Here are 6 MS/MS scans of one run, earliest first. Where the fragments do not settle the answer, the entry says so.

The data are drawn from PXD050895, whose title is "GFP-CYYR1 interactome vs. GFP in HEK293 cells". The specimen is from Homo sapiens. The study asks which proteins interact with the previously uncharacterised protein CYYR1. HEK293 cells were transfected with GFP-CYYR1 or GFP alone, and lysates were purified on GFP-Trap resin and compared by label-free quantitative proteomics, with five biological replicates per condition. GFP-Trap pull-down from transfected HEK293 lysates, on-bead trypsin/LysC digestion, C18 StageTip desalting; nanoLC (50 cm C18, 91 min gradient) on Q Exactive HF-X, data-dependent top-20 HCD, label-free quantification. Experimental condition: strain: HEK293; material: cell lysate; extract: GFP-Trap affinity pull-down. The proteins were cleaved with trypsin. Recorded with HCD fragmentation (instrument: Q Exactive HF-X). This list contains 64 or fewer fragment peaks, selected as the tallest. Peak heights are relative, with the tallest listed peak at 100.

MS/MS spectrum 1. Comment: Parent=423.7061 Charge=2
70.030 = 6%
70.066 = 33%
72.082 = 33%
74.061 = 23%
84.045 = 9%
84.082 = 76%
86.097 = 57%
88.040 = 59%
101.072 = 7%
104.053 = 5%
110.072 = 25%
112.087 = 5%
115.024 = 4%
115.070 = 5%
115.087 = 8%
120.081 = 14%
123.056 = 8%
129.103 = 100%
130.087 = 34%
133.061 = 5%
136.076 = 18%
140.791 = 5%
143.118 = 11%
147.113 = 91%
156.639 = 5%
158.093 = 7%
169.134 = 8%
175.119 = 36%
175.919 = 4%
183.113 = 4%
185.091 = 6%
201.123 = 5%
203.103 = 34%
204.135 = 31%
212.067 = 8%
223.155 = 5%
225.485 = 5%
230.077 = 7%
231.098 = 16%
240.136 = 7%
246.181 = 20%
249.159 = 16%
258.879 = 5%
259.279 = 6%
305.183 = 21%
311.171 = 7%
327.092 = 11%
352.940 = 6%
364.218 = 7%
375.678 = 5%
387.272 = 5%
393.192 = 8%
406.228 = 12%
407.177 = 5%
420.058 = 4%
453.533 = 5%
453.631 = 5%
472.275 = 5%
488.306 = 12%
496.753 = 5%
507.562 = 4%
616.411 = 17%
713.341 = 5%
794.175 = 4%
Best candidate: unassigned

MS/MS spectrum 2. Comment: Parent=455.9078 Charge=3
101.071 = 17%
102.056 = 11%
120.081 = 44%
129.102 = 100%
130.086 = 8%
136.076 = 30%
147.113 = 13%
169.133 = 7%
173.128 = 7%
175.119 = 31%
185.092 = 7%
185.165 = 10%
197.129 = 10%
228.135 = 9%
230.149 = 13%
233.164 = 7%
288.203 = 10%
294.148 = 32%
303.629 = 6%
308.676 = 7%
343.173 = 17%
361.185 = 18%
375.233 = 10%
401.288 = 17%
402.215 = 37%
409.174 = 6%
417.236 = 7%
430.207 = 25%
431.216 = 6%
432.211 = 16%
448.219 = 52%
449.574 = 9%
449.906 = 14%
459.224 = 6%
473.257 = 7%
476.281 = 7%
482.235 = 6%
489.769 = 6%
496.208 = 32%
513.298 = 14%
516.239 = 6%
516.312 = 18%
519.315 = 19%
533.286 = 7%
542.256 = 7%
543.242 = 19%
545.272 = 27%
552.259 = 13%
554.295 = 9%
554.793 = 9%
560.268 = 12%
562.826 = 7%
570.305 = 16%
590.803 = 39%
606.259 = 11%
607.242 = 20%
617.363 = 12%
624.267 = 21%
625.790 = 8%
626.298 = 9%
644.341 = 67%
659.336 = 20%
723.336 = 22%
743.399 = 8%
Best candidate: GKDREYTDIIR [99%]
Fragment ions:
101.071 = 17% = n/a
102.056 = 11% = imm. E
120.081 = 44% = n/a
129.102 = 100% = n/a
130.086 = 8% = n/a
136.076 = 30% = imm. Y
147.113 = 13% = n/a
169.133 = 7% = n/a
173.128 = 7% = n/a
175.119 = 31% = y1
185.092 = 7% = n/a
185.165 = 10% = n/a
197.129 = 10% = n/a
228.135 = 9% = n/a
230.149 = 13% = n/a
233.164 = 7% = n/a
288.203 = 10% = y2
294.148 = 32% = n/a
303.629 = 6% = n/a
308.676 = 7% = n/a
343.173 = 17% = n/a
361.185 = 18% = n/a
375.233 = 10% = n/a
401.288 = 17% = y3
402.215 = 37% = n/a
409.174 = 6% = n/a
417.236 = 7% = n/a
430.207 = 25% = n/a
431.216 = 6% = n/a
432.211 = 16% = n/a
448.219 = 52% = n/a
449.574 = 9% = n/a
449.906 = 14% = parent-H2O^3
459.224 = 6% = n/a
473.257 = 7% = n/a
476.281 = 7% = n/a
482.235 = 6% = n/a
489.769 = 6% = n/a
496.208 = 32% = n/a
513.298 = 14% = n/a
516.239 = 6% = n/a
516.312 = 18% = y4
519.315 = 19% = n/a
533.286 = 7% = y8^2
542.256 = 7% = n/a
543.242 = 19% = n/a
545.272 = 27% = n/a
552.259 = 13% = n/a
554.295 = 9% = n/a
554.793 = 9% = n/a
560.268 = 12% = n/a
562.826 = 7% = n/a
570.305 = 16% = n/a
590.803 = 39% = y9^2
606.259 = 11% = n/a
607.242 = 20% = n/a
617.363 = 12% = y5
624.267 = 21% = n/a
625.790 = 8% = n/a
626.298 = 9% = n/a
644.341 = 67% = n/a
659.336 = 20% = n/a
723.336 = 22% = n/a
743.399 = 8% = n/a
Likely co-fragmented peptide: KFGDPVVQSDM[+15.9949]K, charge 3, m/z 456.23; its peaks: y1 = 147.113 | y2 = 294.148 | y3 = 409.174 | b4 = 448.219 | y4 = 496.208 | b5 = 545.272 | y5 = 624.267 | b6 = 644.341 | y6 = 723.336

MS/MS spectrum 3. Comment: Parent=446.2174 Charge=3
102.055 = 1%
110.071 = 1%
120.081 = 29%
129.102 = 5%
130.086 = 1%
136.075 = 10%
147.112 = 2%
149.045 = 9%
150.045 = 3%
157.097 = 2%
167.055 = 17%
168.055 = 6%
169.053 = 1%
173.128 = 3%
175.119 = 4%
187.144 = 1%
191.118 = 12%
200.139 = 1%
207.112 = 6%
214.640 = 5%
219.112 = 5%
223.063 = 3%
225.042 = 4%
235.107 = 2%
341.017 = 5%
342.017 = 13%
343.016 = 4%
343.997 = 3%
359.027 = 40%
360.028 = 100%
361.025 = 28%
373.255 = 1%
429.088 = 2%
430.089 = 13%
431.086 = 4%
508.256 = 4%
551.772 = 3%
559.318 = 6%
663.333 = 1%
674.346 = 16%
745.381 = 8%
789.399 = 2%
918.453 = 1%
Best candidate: AYSPEDLEERK [90%]
Fragment ions:
102.055 = 1% = imm. E
110.071 = 1% = n/a
120.081 = 29% = n/a
129.102 = 5% = y1-H2O
130.086 = 1% = y1-NH3
136.075 = 10% = imm. Y
147.112 = 2% = y1
149.045 = 9% = n/a
150.045 = 3% = n/a
157.097 = 2% = n/a
167.055 = 17% = n/a
168.055 = 6% = n/a
169.053 = 1% = n/a
173.128 = 3% = n/a
175.119 = 4% = n/a
187.144 = 1% = n/a
191.118 = 12% = n/a
200.139 = 1% = n/a
207.112 = 6% = a2
214.640 = 5% = n/a
219.112 = 5% = n/a
223.063 = 3% = n/a
225.042 = 4% = n/a
235.107 = 2% = b2
341.017 = 5% = n/a
342.017 = 13% = n/a
343.016 = 4% = n/a
343.997 = 3% = n/a
359.027 = 40% = n/a
360.028 = 100% = n/a
361.025 = 28% = n/a
373.255 = 1% = n/a
429.088 = 2% = n/a
430.089 = 13% = n/a
431.086 = 4% = n/a
508.256 = 4% = y8^2
551.772 = 3% = y9^2
559.318 = 6% = n/a
663.333 = 1% = n/a
674.346 = 16% = n/a
745.381 = 8% = n/a
789.399 = 2% = y6
918.453 = 1% = y7
Likely co-fragmented peptide: FADGEVVR, charge 2, m/z 446.73; its peaks: y1 = 175.119 | b2 = 219.112 | y3 = 373.255 | y5 = 559.318 | y6 = 674.346 | y7 = 745.381

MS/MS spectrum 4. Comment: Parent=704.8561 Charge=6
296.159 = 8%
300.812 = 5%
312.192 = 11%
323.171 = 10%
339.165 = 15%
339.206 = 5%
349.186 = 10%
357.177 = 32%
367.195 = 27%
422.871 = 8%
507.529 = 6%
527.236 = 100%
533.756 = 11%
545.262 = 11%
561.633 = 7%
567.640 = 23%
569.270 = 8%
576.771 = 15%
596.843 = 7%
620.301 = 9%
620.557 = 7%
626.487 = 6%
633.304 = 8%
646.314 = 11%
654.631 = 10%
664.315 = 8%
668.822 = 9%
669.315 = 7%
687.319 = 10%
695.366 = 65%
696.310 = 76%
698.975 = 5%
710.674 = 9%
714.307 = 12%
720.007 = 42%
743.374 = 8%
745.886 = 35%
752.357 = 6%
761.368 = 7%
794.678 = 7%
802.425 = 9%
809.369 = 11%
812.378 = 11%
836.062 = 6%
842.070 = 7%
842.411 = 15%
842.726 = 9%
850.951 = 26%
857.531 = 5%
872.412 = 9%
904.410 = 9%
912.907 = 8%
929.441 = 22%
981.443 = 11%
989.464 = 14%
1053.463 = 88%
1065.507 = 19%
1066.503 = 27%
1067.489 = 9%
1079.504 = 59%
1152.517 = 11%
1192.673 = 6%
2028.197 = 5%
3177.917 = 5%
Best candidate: HRGQHHQQQQAAGGSESHPVPPTAPLTPLLHGEGASQQPR [90%]
Fragment ions:
296.159 = 8% = internal PPT
300.812 = 5% = n/a
312.192 = 11% = internal PLT
323.171 = 10% = n/a
339.165 = 15% = n/a
339.206 = 5% = n/a
349.186 = 10% = n/a
357.177 = 32% = n/a
367.195 = 27% = internal PPTA
422.871 = 8% = n/a
507.529 = 6% = n/a
527.236 = 100% = n/a
533.756 = 11% = y10^2
545.262 = 11% = n/a
561.633 = 7% = n/a
567.640 = 23% = y16^3
569.270 = 8% = b9^2
576.771 = 15% = n/a
596.843 = 7% = n/a
620.301 = 9% = n/a
620.557 = 7% = n/a
626.487 = 6% = n/a
633.304 = 8% = b10^2
646.314 = 11% = n/a
654.631 = 10% = b18^3
664.315 = 8% = n/a
668.822 = 9% = b11^2
669.315 = 7% = n/a
687.319 = 10% = n/a
695.366 = 65% = y13^2
696.310 = 76% = n/a
698.975 = 5% = n/a
710.674 = 9% = n/a
714.307 = 12% = n/a
720.007 = 42% = b20^3
743.374 = 8% = y7
745.886 = 35% = y14^2
752.357 = 6% = b21^3
761.368 = 7% = b14^2
794.678 = 7% = n/a
802.425 = 9% = y15^2
809.369 = 11% = n/a
812.378 = 11% = n/a
836.062 = 6% = n/a
842.070 = 7% = b24^3
842.411 = 15% = b24^3 isotope
842.726 = 9% = n/a
850.951 = 26% = y16^2
857.531 = 5% = n/a
872.412 = 9% = y8
904.410 = 9% = b17-NH3^2
912.907 = 8% = b17^2
929.441 = 22% = y9
981.443 = 11% = b18^2
989.464 = 14% = n/a
1053.463 = 88% = n/a
1065.507 = 19% = n/a
1066.503 = 27% = y10
1067.489 = 9% = n/a
1079.504 = 59% = b20^2
1152.517 = 11% = n/a
1192.673 = 6% = n/a
2028.197 = 5% = n/a
3177.917 = 5% = n/a

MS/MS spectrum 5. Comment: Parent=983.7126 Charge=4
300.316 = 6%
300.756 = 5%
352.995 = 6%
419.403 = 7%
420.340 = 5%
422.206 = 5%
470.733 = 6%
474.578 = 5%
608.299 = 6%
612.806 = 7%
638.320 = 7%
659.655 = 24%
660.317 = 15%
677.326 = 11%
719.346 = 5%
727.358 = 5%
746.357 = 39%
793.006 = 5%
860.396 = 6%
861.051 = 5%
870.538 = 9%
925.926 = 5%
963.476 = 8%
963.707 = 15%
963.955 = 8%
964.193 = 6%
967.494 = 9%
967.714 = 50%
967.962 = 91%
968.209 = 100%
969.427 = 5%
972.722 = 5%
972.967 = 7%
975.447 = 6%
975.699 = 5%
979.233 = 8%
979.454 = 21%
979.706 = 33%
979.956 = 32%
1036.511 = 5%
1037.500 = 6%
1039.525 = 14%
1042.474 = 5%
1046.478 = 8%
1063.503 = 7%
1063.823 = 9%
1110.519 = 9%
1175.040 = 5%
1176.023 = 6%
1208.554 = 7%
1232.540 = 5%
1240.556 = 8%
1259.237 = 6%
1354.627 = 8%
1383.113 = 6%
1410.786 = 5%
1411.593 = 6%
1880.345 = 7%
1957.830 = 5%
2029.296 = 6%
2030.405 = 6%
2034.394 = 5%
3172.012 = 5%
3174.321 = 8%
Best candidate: RPQYSNPPVQGEVMEGADNQGAGEQGRPVRQNM[+15.9949]YR [90%]
Fragment ions:
300.316 = 6% = n/a
300.756 = 5% = n/a
352.995 = 6% = n/a
419.403 = 7% = n/a
420.340 = 5% = n/a
422.206 = 5% = b7^2
470.733 = 6% = b8^2
474.578 = 5% = n/a
608.299 = 6% = internal PPVQGE
612.806 = 7% = b11^2
638.320 = 7% = y10-NH3^2
659.655 = 24% = y17^3
660.317 = 15% = n/a
677.326 = 11% = b12^2
719.346 = 5% = n/a
727.358 = 5% = n/a
746.357 = 39% = b6
793.006 = 5% = n/a
860.396 = 6% = y23^3
861.051 = 5% = n/a
870.538 = 9% = n/a
925.926 = 5% = n/a
963.476 = 8% = n/a
963.707 = 15% = n/a
963.955 = 8% = n/a
964.193 = 6% = n/a
967.494 = 9% = n/a
967.714 = 50% = parent-CH4SO^4
967.962 = 91% = parent-CH4SO^4 isotope
968.209 = 100% = parent-CH4SO^4 2nd isotope
969.427 = 5% = b18-H2O^2
972.722 = 5% = n/a
972.967 = 7% = n/a
975.447 = 6% = n/a
975.699 = 5% = n/a
979.233 = 8% = n/a
979.454 = 21% = parent-NH3^4
979.706 = 33% = parent-NH3^4 isotope
979.956 = 32% = y17-H2O^2
1036.511 = 5% = n/a
1037.500 = 6% = y18-H2O^2
1039.525 = 14% = b9
1042.474 = 5% = n/a
1046.478 = 8% = y18^2
1063.503 = 7% = n/a
1063.823 = 9% = n/a
1110.519 = 9% = y20^2
1175.040 = 5% = y21^2
1176.023 = 6% = n/a
1208.554 = 7% = y22-CH4SO^2
1232.540 = 5% = n/a
1240.556 = 8% = y22^2
1259.237 = 6% = y34^3
1354.627 = 8% = y24^2
1383.113 = 6% = y25^2
1410.786 = 5% = n/a
1411.593 = 6% = n/a
1880.345 = 7% = n/a
1957.830 = 5% = n/a
2029.296 = 6% = n/a
2030.405 = 6% = n/a
2034.394 = 5% = n/a
3172.012 = 5% = n/a
3174.321 = 8% = n/a

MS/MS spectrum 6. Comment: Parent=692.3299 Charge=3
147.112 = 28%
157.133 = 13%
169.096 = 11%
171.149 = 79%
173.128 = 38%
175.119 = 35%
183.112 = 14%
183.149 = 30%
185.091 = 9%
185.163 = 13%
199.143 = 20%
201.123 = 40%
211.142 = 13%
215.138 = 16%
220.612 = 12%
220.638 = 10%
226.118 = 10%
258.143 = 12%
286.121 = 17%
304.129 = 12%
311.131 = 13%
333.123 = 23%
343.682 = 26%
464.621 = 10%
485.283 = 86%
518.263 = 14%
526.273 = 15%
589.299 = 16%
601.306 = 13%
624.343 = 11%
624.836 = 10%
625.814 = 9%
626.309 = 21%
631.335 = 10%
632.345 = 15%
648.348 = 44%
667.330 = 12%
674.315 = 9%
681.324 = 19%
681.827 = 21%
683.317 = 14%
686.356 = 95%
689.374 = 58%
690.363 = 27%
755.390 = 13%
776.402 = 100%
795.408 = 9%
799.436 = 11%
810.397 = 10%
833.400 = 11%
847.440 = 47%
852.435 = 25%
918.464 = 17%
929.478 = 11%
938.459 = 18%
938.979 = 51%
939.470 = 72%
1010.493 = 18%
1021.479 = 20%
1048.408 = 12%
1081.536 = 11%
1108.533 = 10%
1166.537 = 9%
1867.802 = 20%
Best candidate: ITAQENDM[+15.9949]EVELPAAANSR [90%]
Fragment ions:
147.112 = 28% = n/a
157.133 = 13% = n/a
169.096 = 11% = n/a
171.149 = 79% = n/a
173.128 = 38% = n/a
175.119 = 35% = y1
183.112 = 14% = n/a
183.149 = 30% = n/a
185.091 = 9% = n/a
185.163 = 13% = n/a
199.143 = 20% = n/a
201.123 = 40% = n/a
211.142 = 13% = n/a
215.138 = 16% = b2
220.612 = 12% = n/a
220.638 = 10% = n/a
226.118 = 10% = n/a
258.143 = 12% = n/a
286.121 = 17% = n/a
304.129 = 12% = n/a
311.131 = 13% = n/a
333.123 = 23% = n/a
343.682 = 26% = y7^2
464.621 = 10% = n/a
485.283 = 86% = n/a
518.263 = 14% = y5
526.273 = 15% = n/a
589.299 = 16% = y6
601.306 = 13% = n/a
624.343 = 11% = n/a
624.836 = 10% = n/a
625.814 = 9% = n/a
626.309 = 21% = n/a
631.335 = 10% = n/a
632.345 = 15% = n/a
648.348 = 44% = n/a
667.330 = 12% = n/a
674.315 = 9% = n/a
681.324 = 19% = n/a
681.827 = 21% = n/a
683.317 = 14% = n/a
686.356 = 95% = y7
689.374 = 58% = n/a
690.363 = 27% = n/a
755.390 = 13% = n/a
776.402 = 100% = n/a
795.408 = 9% = n/a
799.436 = 11% = y8
810.397 = 10% = n/a
833.400 = 11% = n/a
847.440 = 47% = n/a
852.435 = 25% = n/a
918.464 = 17% = n/a
929.478 = 11% = n/a
938.459 = 18% = n/a
938.979 = 51% = n/a
939.470 = 72% = n/a
1010.493 = 18% = n/a
1021.479 = 20% = n/a
1048.408 = 12% = b9
1081.536 = 11% = n/a
1108.533 = 10% = n/a
1166.537 = 9% = n/a
1867.802 = 20% = n/a